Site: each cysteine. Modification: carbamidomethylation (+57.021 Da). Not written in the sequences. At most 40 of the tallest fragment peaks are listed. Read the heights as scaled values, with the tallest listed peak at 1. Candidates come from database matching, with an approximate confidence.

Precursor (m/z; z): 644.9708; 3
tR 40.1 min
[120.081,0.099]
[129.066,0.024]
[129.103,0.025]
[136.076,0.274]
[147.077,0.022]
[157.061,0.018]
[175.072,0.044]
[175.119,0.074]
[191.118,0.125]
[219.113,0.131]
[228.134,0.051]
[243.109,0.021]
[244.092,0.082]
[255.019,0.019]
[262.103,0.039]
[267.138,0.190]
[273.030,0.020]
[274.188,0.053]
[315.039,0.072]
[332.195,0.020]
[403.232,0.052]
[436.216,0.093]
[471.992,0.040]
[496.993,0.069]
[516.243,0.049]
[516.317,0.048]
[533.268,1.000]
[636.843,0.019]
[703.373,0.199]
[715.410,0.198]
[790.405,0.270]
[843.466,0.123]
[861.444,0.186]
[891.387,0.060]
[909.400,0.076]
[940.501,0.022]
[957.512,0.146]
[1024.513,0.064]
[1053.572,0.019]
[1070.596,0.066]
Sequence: SSSMSSLTGAYASGIPSSSR (0.90)
Modified residues: none
Protein's organism: Homo sapiens
Order not shown by the fragments: M4-A10, G14-I15
Fragment ions:
y1	175.119
y4	436.216
y5	533.268
y5^2	267.138
y7	703.373
y8	790.405
y9	861.444
y10	1024.513
b2	175.072
b3	262.103
b10	909.400
y5-17	516.243
b2-18	157.061
b3-18	244.092
b10-18	891.387
a2	147.077
internal-GA	129.066
Y immonium	136.076

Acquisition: Species sampled: Homo sapiens. enzyme=trypsin. Fragment ions were generated by HCD.